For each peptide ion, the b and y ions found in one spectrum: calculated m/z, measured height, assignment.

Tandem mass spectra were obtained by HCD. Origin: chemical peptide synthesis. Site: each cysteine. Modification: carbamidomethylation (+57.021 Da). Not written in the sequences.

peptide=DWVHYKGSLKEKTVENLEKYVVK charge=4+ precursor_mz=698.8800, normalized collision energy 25
147.113 67 y1
302.114 100 b2
798.113 100 y20+++
831.135 67 y21+++

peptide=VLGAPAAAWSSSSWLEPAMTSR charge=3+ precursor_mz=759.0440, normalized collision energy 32
175.119 10 y1
213.160 25 b2
262.151 4 y2
270.181 40 b3
283.142 1 y5++
331.668 18 y6++
341.218 13 b4
363.199 3 y3
438.271 1 b5
494.239 8 y4
509.308 2 b6
565.276 8 y5
580.345 7 b7
651.382 9 b8
662.329 100 y6
791.372 36 y7
837.462 6 b9
904.456 24 y8
924.494 3 b10
967.957 3 y18++
1003.475 2 y19++
1011.526 2 b11
1090.535 9 y9
1177.567 7 y10
1185.590 3 b13
1264.599 4 y11
1351.631 7 y12
1371.669 1 b14
1438.663 9 y13
1624.742 4 y14
1695.780 1 y15

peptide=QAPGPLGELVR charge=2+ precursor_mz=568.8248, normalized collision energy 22
175.119 1 y1
200.103 11 b2
392.240 2 y7++
469.277 100 y9++
504.795 2 y10++
573.336 5 y5
783.472 2 y7
840.494 2 y8
937.547 22 y9

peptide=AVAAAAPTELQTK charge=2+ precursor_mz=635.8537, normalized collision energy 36
147.113 2 y1
171.113 62 b2
242.150 62 b3
248.160 9 y2
313.187 28 b4
376.219 14 y3
384.224 17 b5
408.727 22 y7++
444.245 2 y8++
489.303 22 y4
618.346 10 y5
719.393 11 y6
816.446 100 y7
887.483 31 y8
958.520 23 y9
1029.557 13 y10
1100.595 13 y11

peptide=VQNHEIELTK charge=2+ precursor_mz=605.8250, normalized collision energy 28
147.113 50 y1
228.134 61 b2
248.160 61 y2
342.177 13 b3
361.245 24 y3
425.706 6 b7++
435.240 14 y7++
479.236 11 b4
482.248 2 b8++
490.287 18 y4
492.261 69 y8++
532.772 8 b9++
556.291 51 y9++
603.371 25 y5
608.279 29 b5
721.363 26 b6
732.414 32 y6
850.405 52 b7
869.473 44 y7
963.489 40 b8
983.516 100 y8
1064.537 16 b9
1111.574 2 y9

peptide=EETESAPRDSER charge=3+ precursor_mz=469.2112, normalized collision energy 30
175.119 8 y1
259.092 2 b2
380.191 16 y6++
391.194 9 y3
415.709 19 y7++
459.225 100 y8++
523.747 50 y9++
574.271 79 y10++
638.792 12 y11++